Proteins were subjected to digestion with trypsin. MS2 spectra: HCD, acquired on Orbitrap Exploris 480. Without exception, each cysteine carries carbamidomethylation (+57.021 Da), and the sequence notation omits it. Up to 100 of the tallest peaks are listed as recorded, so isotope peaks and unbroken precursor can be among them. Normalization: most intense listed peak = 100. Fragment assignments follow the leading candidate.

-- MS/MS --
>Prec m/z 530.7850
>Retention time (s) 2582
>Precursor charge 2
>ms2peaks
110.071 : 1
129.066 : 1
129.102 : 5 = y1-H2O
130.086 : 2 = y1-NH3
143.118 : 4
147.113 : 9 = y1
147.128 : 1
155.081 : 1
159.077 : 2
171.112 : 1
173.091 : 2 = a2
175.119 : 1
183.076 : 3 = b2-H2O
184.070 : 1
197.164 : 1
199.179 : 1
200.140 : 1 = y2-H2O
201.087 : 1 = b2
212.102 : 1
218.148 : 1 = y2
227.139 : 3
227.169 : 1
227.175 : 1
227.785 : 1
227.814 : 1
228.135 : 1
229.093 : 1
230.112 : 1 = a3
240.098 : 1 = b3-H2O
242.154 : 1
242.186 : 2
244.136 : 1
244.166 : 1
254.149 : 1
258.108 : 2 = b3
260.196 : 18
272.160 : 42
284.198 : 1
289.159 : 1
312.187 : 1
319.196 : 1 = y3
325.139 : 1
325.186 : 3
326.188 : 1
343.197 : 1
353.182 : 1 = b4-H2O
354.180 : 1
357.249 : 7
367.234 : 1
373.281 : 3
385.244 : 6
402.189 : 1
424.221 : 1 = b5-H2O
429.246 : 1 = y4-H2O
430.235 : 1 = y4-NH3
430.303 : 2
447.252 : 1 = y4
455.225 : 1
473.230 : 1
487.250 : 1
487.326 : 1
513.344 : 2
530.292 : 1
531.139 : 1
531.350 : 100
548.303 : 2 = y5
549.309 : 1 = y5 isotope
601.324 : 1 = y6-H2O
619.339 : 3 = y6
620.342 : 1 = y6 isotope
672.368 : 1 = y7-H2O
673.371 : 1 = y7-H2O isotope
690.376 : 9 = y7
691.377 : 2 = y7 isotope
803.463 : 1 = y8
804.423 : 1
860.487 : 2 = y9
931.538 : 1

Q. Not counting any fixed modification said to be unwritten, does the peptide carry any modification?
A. No, none.

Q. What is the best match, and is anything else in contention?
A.
- EAGIAATQTAK [0.99]

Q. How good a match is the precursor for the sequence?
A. -0.6 ppm, based on a calculated m/z of 530.7853.

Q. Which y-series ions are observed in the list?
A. y1, y2, y3, y4, y5, y6, y7, y8 and y9.

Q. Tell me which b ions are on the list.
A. b2 and b3.

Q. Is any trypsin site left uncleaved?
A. No missed sites.